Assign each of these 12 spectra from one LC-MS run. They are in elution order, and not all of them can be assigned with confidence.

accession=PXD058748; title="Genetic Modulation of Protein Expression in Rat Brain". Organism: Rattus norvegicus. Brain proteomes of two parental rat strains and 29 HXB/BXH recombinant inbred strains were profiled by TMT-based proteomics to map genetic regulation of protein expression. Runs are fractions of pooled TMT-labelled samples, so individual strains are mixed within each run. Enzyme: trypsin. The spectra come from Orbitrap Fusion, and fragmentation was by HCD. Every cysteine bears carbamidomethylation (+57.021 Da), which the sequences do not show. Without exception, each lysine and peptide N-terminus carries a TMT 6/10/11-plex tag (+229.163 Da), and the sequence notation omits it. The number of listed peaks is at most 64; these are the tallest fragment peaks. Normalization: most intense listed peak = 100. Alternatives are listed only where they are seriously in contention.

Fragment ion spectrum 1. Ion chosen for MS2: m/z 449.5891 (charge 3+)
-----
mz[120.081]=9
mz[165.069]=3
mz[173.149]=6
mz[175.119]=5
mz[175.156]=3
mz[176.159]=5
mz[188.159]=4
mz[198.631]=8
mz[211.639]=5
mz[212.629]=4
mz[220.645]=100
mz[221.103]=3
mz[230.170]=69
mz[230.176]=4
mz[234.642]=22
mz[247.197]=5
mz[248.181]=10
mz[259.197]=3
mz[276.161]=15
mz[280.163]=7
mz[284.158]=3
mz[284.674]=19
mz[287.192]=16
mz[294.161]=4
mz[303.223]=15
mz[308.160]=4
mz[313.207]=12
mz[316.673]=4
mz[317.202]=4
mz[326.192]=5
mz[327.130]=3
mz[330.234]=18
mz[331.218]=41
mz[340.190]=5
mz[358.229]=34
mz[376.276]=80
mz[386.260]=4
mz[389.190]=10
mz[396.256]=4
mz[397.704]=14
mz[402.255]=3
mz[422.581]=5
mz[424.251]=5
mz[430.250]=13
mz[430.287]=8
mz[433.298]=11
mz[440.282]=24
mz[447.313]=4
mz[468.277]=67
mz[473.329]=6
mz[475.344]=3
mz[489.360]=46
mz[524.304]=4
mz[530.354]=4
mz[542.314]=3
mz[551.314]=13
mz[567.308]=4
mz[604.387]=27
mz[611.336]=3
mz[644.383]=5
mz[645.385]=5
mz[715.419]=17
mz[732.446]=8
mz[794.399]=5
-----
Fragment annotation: 230.170 (tag ion), 234.642 (b2++), 303.223 (a1), 308.160 (b3++), 331.218 (b1), 376.276 (y1), 440.282 (a2), 468.277 (b2), 489.360 (y2), 551.314 (b3-CH4SO), 604.387 (y3), 715.419 (y4-NH3), 732.446 (y4), 794.399 (b5-CH4SO)
Suggested sequence: THM[Oxidation]QDLK - near certain
Bonds covered: 6 of 6
Measured neutral mass: 1345.745 Da

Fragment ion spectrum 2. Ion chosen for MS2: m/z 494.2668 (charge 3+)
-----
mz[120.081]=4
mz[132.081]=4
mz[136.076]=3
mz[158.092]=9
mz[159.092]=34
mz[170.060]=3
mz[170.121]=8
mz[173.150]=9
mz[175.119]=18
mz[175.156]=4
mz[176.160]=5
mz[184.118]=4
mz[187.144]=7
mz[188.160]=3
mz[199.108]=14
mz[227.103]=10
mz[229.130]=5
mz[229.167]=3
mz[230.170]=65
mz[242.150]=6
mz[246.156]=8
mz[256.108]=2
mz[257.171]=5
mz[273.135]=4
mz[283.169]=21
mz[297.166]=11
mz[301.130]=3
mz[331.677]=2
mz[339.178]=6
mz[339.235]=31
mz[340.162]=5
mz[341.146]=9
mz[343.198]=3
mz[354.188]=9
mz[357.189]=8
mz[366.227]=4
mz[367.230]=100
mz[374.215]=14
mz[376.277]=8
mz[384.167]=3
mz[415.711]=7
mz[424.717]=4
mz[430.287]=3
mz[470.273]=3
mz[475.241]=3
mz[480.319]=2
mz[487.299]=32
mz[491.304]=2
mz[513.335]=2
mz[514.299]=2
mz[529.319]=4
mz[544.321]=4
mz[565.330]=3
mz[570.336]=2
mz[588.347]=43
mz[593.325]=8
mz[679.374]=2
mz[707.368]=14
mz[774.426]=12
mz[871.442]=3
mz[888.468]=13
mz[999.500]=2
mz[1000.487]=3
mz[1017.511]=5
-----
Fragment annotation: 158.092 (y1-NH3), 159.092 (imm(W)), 175.119 (y1), 184.118 (b1++), 199.108 (int(PE-CO)), 227.103 (int(PE)), 229.130 (y2-NH3), 230.170 (tag ion), 242.150 (int(LQ)), 246.156 (y2), 273.135 (int(NW-CO)), 297.166 (b3++), 301.130 (int(NW)), 339.235 (a1), 341.146 (int(PEN)), 343.198 (int(TLQ)), 354.188 (b4++), 357.189 (y3-NH3), 367.230 (b1), 374.215 (y3), 470.273 (y4-NH3), 487.299 (y4), 565.330 (a3), 570.336 (y5-H2O), 588.347 (y5), 593.325 (b3), 679.374 (a4), 707.368 (b4), 774.426 (y6), 871.442 (y7-NH3), 888.468 (y7), 999.500 (y8-H2O), 1000.487 (y8-NH3), 1017.511 (y8)
Suggested sequence: HPENWTLQAR - near certain
Bonds covered: 9 of 9
Measured neutral mass: 1479.779 Da

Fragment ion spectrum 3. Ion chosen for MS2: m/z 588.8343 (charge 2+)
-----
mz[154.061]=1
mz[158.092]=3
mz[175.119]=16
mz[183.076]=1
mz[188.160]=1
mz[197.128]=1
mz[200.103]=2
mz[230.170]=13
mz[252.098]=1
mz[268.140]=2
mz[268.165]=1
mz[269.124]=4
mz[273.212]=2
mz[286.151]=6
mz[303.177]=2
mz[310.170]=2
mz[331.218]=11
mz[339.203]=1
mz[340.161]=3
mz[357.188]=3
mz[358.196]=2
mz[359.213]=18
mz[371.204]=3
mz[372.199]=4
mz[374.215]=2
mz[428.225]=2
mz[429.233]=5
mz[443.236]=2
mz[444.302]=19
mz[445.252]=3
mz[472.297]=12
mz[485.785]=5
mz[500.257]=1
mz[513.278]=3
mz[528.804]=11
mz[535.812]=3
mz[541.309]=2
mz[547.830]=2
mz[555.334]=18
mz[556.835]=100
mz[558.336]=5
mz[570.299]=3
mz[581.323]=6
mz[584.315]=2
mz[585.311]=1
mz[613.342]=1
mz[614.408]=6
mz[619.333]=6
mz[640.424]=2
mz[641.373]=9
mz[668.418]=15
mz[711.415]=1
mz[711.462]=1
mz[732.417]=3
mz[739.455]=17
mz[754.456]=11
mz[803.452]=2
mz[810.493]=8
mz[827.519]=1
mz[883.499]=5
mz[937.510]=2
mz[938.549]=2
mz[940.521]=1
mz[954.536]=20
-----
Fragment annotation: 158.092 (y1-NH3), 175.119 (y1), 230.170 (tag ion), 286.151 (y2-NH3), 303.177 (y2), 331.218 (a1), 357.188 (y3-NH3), 359.213 (b1), 374.215 (y3), 428.225 (y4-NH3), 444.302 (a2), 445.252 (y4), 472.297 (b2), 541.309 (y5-NH3), 555.334 (b3-CH4SO), 556.835 (p-CH4SO++), 558.336 (y5), 619.333 (b3), 641.373 (y6-CH4SO), 668.418 (b4-CH4SO), 732.417 (b4), 739.455 (b5-CH4SO), 754.456 (y7-CH4SO), 803.452 (b5), 810.493 (b6-CH4SO), 938.549 (b7-CH4SO)
Suggested sequence: EIM[Oxidation]IAAQR - near certain
Bonds covered: 7 of 7
Source protein: Cytochrome c oxidase subunit 5B, mitochondrial (Cox5b, P12075)
Measured neutral mass: 1175.654 Da

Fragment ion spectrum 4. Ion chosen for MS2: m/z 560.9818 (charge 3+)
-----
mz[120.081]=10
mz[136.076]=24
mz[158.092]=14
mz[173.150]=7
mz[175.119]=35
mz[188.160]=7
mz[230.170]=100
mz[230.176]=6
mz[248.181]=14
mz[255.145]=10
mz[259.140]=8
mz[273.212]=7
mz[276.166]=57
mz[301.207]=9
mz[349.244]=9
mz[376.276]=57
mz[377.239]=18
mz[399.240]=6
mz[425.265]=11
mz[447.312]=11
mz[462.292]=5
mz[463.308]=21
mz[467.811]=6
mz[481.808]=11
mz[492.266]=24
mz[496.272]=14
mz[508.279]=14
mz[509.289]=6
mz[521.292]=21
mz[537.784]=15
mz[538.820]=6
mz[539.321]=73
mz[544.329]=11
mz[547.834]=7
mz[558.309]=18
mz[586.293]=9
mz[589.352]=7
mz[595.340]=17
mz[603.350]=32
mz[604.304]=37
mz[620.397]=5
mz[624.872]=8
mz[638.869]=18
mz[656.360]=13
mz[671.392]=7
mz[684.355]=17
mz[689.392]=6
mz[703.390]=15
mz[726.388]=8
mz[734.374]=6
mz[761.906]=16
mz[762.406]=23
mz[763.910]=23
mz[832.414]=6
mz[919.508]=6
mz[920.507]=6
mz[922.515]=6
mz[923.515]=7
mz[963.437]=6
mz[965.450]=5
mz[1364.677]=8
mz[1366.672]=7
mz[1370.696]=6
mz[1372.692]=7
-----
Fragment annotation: 120.081 (imm(F)), 158.092 (y1-NH3), 175.119 (y1), 230.170 (tag ion), 259.140 (y2-NH3), 276.166 (y2), 349.244 (a1), 377.239 (b1), 425.265 (b3++), 481.808 (b4++), 492.266 (b2), 539.321 (b5++), 586.293 (y5-H2O), 595.340 (y8++), 603.350 (b6++), 604.304 (y5), 638.869 (b7++), 703.390 (b8++), 832.414 (y7)
Suggested sequence: FDKLDQAETR - near certain
Bonds covered: 9 of 9
Source protein: Dedicator of cytokinesis 10 (Dock10, A0ABK0KZN9)
Measured neutral mass: 1679.924 Da

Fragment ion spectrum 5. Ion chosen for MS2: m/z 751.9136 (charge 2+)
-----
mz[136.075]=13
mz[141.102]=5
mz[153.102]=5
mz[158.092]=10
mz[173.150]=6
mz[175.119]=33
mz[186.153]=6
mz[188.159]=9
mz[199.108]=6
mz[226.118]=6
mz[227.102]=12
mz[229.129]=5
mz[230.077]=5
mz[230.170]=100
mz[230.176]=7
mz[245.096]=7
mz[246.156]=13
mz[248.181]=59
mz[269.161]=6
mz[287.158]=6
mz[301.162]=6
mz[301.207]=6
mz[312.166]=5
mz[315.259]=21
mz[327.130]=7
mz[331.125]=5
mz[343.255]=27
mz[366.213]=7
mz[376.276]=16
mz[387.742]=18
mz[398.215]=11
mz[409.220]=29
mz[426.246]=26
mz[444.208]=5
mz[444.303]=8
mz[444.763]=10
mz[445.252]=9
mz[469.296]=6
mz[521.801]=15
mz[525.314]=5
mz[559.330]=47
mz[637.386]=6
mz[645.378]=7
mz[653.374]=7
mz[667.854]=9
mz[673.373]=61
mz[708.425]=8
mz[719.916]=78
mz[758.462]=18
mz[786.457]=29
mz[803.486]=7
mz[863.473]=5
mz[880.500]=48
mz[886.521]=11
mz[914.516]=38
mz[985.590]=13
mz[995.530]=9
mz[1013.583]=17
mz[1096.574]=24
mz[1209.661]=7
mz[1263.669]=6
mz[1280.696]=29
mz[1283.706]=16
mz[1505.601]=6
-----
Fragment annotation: 158.092 (y1-NH3), 175.119 (y1), 229.129 (y2-NH3), 230.170 (tag ion), 246.156 (y2), 315.259 (a1), 331.125 (int(TDN)), 343.255 (b1), 426.246 (y4-CH4SO), 444.208 (int(TDNI)), 444.303 (b2), 525.314 (y5-CH4SO), 559.330 (b3), 645.378 (a4), 653.374 (y6-CH4SO), 673.373 (b4), 719.916 (p-CH4SO++), 758.462 (a5), 786.457 (b5), 880.500 (y8-CH4SO), 886.521 (a6), 914.516 (b6), 985.590 (a7), 995.530 (y9-CH4SO), 1013.583 (b7), 1096.574 (y10-CH4SO)
Suggested sequence: LTDNIQVPM[Oxidation]AR - near certain
Bonds covered: 9 of 10
Source protein: AP-3 complex subunit beta (Ap3b2, A0ABK0LE23)
Measured neutral mass: 1501.813 Da

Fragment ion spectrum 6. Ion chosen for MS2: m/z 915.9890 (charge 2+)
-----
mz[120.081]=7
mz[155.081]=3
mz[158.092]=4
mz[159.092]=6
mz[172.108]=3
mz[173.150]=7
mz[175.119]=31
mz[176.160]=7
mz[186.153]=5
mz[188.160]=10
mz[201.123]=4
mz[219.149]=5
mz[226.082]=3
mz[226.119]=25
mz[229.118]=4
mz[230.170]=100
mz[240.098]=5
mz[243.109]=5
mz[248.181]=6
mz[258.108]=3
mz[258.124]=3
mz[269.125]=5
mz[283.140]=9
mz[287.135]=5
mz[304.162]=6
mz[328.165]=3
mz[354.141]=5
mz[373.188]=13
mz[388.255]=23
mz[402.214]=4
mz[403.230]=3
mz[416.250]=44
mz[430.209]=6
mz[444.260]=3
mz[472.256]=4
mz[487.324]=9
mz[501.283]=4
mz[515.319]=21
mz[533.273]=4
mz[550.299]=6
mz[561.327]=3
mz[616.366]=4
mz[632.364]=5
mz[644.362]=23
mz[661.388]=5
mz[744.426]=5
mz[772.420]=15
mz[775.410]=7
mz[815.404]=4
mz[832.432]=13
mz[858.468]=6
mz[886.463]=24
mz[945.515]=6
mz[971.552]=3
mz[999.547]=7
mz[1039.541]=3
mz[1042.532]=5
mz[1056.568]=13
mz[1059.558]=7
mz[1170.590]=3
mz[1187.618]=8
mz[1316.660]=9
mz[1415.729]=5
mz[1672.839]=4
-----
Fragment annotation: 120.081 (imm(F)), 155.081 (int(GP)), 158.092 (y1-NH3), 159.092 (imm(W)), 175.119 (y1), 201.123 (int(VE-CO)), 226.119 (int(PQ)), 229.118 (int(VE)), 230.170 (tag ion), 240.098 (int(EQ-H2O)), 243.109 (int(QN)), 258.108 (int(EQ)), 283.140 (int(GPQ)), 287.135 (y2-NH3), 304.162 (y2), 373.188 (int(PQF)), 388.255 (a1), 403.230 (y3), 416.250 (b1), 430.209 (int(GPQF)), 472.256 (int(PQFV)), 487.324 (a2), 515.319 (b2), 533.273 (y4-NH3), 550.299 (y4), 616.366 (a3), 644.362 (b3), 744.426 (a4), 772.420 (b4), 775.410 (y6), 815.404 (y7-NH3), 832.432 (y7), 858.468 (a5), 886.463 (b5), 945.515 (y8), 971.552 (a6), 999.547 (b6), 1039.541 (b7-NH3), 1042.532 (y9-NH3), 1056.568 (b7), 1059.558 (y9), 1170.590 (y10-NH3), 1187.618 (y10), 1316.660 (y11), 1415.729 (y12)
Suggested sequence: WVEQNLGPQFVER - near certain
Bonds covered: 11 of 12
Source protein: 5', 3'-nucleotidase, cytosolic (Nt5c, D3ZWR1)
Measured neutral mass: 1829.963 Da

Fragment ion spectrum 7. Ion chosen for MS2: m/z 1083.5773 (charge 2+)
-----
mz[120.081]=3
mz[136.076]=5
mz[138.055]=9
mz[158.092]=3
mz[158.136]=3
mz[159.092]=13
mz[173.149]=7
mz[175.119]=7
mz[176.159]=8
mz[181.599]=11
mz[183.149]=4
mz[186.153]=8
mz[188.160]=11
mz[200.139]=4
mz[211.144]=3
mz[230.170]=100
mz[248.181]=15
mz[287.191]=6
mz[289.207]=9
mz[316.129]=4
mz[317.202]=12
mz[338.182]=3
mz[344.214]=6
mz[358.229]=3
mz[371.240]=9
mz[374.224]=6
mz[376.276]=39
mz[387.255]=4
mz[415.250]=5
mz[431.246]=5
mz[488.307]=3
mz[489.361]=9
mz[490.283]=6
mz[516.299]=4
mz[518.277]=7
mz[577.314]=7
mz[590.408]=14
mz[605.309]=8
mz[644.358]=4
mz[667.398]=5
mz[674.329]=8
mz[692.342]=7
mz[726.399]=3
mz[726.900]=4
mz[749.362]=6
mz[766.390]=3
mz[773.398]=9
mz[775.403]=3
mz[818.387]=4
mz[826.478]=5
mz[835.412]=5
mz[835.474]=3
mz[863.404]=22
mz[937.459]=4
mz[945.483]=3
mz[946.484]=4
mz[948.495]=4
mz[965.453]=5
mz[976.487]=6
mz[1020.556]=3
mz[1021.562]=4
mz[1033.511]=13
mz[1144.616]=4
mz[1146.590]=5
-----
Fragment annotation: 159.092 (imm(W)), 230.170 (tag ion), 289.207 (a1), 317.202 (b1), 374.224 (b2), 376.276 (y1), 431.246 (b3), 489.361 (y2), 490.283 (a4), 518.277 (b4), 577.314 (a5), 590.408 (y3), 605.309 (b5), 674.329 (b6-H2O), 692.342 (b6), 749.362 (b7), 835.412 (a8), 863.404 (b8), 948.495 (a9), 976.487 (b9), 1020.556 (y6), 1021.562 (y6 M+1), 1033.511 (b10), 1146.590 (b11)
Suggested sequence: SGGSSSGNLGLWEDTLK - near certain
Bonds covered: 14 of 16
Source protein: GRB10 interacting GYF protein 1 (Gigyf1, A0ABK0LD97)
Measured neutral mass: 2165.140 Da
Likely co-fragmented peptide: GQTQEATVVLEIYQK, charge 2, m/z 1083.12; its peaks: 415.250 (b2), 516.299 (b3), 644.358 (b4), 667.398 (y3), 773.398 (b5), 945.483 (b7)

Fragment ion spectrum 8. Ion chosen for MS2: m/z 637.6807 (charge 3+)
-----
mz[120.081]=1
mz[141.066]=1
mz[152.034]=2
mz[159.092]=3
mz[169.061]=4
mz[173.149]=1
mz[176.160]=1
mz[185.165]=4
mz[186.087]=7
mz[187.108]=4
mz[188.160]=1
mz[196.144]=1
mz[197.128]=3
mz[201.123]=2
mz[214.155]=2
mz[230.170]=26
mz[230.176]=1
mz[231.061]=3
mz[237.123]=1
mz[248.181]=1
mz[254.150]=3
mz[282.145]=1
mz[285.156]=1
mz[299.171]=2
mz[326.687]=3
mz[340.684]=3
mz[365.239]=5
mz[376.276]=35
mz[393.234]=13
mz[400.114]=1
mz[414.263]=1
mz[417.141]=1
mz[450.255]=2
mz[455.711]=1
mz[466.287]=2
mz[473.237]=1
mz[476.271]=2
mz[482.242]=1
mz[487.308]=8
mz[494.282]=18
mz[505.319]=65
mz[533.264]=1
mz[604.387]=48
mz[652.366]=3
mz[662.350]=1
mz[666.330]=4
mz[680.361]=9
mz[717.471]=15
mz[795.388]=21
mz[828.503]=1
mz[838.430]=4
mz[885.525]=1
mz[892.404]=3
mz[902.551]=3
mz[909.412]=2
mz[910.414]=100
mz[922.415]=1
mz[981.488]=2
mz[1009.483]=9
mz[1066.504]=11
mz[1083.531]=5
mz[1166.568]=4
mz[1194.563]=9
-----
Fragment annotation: 159.092 (imm(W)), 186.087 (int(GQ)), 230.170 (tag ion), 231.061 (int(DD)), 285.156 (int(VGQ)), 299.171 (int(GQL)), 365.239 (a1), 376.276 (y1), 393.234 (b1), 414.263 (y5-H2O++), 417.141 (int(WDD)), 466.287 (a2), 476.271 (b2-H2O), 487.308 (y2-H2O), 494.282 (b2), 505.319 (y2), 604.387 (y3), 652.366 (a3), 662.350 (b3-H2O), 680.361 (b3), 717.471 (y4), 795.388 (b4), 828.503 (y5-NH3), 885.525 (y6-NH3), 892.404 (b5-H2O), 902.551 (y6), 910.414 (b5), 981.488 (a6), 1009.483 (b6), 1066.504 (b7), 1166.568 (a8), 1194.563 (b8)
Suggested sequence: YTWDDVGQLVEK - near certain
Bonds covered: 11 of 11
Source protein: Glycogen debranching enzyme (Agl, A6HVA9)
Measured neutral mass: 1910.020 Da

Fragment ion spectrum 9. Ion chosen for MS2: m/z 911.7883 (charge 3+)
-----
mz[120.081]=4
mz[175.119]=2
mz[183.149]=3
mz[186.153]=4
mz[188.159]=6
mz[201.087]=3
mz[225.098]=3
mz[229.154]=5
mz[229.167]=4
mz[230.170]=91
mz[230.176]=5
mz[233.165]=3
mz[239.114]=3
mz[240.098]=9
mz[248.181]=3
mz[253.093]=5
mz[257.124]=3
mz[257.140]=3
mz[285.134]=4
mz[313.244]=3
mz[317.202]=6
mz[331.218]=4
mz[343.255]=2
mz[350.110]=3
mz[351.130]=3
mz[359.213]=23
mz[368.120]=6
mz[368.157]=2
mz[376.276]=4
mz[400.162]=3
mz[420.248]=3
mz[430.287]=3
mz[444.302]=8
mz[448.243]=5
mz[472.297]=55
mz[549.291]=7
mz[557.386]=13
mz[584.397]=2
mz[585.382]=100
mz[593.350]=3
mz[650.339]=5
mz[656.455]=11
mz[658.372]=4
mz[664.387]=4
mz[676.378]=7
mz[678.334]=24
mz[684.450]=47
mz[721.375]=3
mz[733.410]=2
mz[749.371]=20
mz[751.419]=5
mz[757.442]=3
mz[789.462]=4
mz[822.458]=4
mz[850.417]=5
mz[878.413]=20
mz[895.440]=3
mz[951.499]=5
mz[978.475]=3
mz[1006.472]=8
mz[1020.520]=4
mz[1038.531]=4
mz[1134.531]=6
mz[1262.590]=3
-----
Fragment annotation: 120.081 (imm(F)), 175.119 (y1), 230.170 (tag ion), 343.255 (b1), 430.287 (b2), 593.350 (b3), 658.372 (y6-H2O), 664.387 (b4), 676.378 (y6), 733.410 (b5-H2O), 751.419 (b5), 789.462 (y7), 822.458 (b6), 951.499 (b7), 1020.520 (b8-H2O), 1038.531 (b8)
Suggested sequence: LSYASAESLETM[Oxidation]SEAELPLGFSR - very likely
Bonds covered: 11 of 22
Measured neutral mass: 2732.343 Da

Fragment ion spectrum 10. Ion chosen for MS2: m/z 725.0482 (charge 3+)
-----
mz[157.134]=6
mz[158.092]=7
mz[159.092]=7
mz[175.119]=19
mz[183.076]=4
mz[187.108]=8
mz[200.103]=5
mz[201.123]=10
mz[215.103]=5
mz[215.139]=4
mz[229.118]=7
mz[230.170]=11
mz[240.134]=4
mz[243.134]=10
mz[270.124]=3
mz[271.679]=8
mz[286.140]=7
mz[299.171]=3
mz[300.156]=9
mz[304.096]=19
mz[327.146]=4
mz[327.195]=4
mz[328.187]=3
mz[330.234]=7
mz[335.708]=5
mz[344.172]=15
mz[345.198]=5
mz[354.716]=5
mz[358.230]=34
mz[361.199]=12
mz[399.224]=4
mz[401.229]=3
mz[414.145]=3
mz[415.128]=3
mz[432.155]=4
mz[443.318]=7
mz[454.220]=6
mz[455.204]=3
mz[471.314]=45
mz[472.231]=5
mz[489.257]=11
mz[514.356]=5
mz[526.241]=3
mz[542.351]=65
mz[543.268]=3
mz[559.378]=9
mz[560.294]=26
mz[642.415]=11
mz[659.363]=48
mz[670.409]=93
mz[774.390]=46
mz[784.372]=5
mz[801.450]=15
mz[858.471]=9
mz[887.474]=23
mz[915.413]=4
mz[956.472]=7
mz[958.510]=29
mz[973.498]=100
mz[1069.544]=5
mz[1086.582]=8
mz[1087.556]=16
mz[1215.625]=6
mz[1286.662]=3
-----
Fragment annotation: 158.092 (y1-NH3), 159.092 (imm(W)), 175.119 (y1), 187.108 (int(DV-CO)), 200.103 (int(AQ)), 201.123 (int(DL-CO)), 215.103 (int(DV)), 215.139 (int(LE-CO)), 229.118 (int(DL)), 230.170 (tag ion), 243.134 (int(LE)), 286.140 (int(GDL)), 299.171 (int(VAQ)), 300.156 (int(AID)), 304.096 (int(MGD)), 328.187 (int(IDV)), 330.234 (a1), 344.172 (y2-NH3), 358.230 (b1), 361.199 (y2), 399.224 (int(AIDV)), 432.155 (int(QMGD)), 443.318 (a2), 471.314 (b2), 472.231 (y3-NH3), 489.257 (y3), 514.356 (a3), 542.351 (b3), 543.268 (y4-NH3), 560.294 (y4), 642.415 (a4), 659.363 (y5), 670.409 (b4), 774.390 (y6), 801.450 (b5), 858.471 (b6), 887.474 (y7), 956.472 (b7-NH3), 958.510 (y8), 973.498 (b7), 1086.582 (b8), 1087.556 (y9), 1215.625 (b9), 1286.662 (b10)
Suggested sequence: QLAQMGDLEAIDVAQWR - near certain
Bonds covered: 16 of 16
Source protein: ADP-ribosylhydrolase ARH1 (Adprh, Q02589)
Measured neutral mass: 2172.123 Da

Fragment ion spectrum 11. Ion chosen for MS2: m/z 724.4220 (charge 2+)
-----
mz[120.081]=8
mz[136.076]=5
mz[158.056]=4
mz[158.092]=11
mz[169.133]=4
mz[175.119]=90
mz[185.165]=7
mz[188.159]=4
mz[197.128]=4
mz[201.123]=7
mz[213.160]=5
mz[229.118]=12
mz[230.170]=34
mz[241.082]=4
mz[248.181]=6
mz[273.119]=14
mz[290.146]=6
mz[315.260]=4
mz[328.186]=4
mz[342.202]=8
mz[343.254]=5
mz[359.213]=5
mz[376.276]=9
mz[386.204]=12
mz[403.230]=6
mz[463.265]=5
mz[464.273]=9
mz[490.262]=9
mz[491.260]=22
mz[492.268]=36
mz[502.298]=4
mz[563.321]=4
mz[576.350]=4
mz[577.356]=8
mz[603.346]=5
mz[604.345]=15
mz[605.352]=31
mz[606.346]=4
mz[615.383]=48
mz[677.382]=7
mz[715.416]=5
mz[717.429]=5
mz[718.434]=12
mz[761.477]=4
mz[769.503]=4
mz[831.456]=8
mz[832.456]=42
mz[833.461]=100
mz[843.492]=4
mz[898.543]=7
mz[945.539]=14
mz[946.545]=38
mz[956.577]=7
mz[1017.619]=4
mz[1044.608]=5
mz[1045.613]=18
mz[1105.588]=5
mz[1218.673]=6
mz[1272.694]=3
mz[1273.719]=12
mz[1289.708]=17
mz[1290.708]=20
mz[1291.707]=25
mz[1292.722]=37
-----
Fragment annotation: 120.081 (imm(F)), 158.092 (y1-NH3), 175.119 (y1), 230.170 (tag ion), 315.260 (a1), 343.254 (b1), 715.416 (p-H2O++), 769.503 (b5), 898.543 (b6), 1105.588 (y9), 1273.719 (b9)
Suggested sequence: IIAELEVFER - toss-up / IIAELEFVER - toss-up
Measured neutral mass: 1446.829 Da

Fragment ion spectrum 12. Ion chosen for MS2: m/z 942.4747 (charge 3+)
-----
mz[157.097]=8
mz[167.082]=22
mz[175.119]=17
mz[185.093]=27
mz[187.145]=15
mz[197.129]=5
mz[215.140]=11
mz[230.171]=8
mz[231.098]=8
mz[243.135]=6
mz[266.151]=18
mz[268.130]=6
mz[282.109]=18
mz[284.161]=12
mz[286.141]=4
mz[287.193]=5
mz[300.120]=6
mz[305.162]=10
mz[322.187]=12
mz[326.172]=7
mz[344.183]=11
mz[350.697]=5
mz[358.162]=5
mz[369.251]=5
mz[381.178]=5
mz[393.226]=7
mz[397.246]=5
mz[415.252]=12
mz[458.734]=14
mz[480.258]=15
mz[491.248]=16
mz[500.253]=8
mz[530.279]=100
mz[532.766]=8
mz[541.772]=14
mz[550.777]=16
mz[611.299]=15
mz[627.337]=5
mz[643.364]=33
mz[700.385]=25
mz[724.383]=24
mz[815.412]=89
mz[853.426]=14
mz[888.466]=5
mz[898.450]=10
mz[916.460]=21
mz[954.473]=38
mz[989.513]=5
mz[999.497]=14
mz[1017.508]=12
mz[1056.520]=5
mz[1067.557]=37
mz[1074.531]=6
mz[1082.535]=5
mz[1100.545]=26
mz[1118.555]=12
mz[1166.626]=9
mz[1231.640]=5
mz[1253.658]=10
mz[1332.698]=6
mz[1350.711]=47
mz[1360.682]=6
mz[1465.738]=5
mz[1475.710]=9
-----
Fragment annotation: 157.097 (int(PS-CO)), 167.082 (int(PS-H2O)), 175.119 (y1), 185.093 (int(PS)), 187.145 (int(TL-CO)), 197.129 (int(TL-H2O)), 215.140 (int(TL)), 230.171 (tag ion), 231.098 (int(TE)), 243.135 (int(LE)), 266.151 (int(PSV-H2O)), 282.109 (int(DPS-H2O)), 284.161 (int(PSV)), 286.141 (int(DLG)), 287.193 (b1), 300.120 (int(DPS)), 305.162 (y2-NH3), 322.187 (y2), 326.172 (int(TLE-H2O)), 344.183 (int(TLE)), 358.162 (int(LED)), 393.226 (y3), 397.246 (int(PSVI)), 415.252 (b2), 480.258 (y4), 530.279 (b3), 611.299 (y5), 627.337 (y11++), 643.364 (b4), 700.385 (b5), 724.383 (y6), 815.412 (b6), 853.426 (y7), 888.466 (a7), 898.450 (b7-H2O), 916.460 (b7), 954.473 (y8), 989.513 (a8), 999.497 (b8-H2O), 1017.508 (b8), 1067.557 (y9), 1100.545 (b9-H2O), 1118.555 (b9), 1166.626 (y10), 1231.640 (b10), 1253.658 (y11), 1332.698 (y12-H2O), 1350.711 (y12), 1360.682 (b11), 1465.738 (y13), 1475.710 (b12)
Suggested sequence: GQDLGDTTTLEDPSVITEIMSAFR - near certain
Bonds covered: 23 of 23
Source protein: Acetyl-coenzyme A synthetase (Acss1, D3ZZN3)
Measured neutral mass: 2824.402 Da